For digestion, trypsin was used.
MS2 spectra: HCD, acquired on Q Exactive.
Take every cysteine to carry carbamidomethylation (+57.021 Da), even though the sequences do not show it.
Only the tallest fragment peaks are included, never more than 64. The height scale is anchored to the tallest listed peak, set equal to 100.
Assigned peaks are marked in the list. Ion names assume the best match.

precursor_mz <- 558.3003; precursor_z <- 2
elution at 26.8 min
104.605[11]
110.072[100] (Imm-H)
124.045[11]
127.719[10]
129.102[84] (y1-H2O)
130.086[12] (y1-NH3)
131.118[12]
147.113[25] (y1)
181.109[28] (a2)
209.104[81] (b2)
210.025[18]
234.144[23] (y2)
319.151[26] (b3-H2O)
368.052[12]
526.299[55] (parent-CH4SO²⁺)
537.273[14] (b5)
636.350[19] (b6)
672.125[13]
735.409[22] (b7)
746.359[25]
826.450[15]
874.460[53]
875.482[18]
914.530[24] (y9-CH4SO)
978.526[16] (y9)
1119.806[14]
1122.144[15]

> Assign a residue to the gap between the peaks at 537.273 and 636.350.
For a gap of 99.077, the match is valine (V), with residue mass 99.068.

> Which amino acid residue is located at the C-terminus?
Residue: lysine (K).

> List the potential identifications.
#1 HAQSLVVM(+15.99)SK, probability 0.99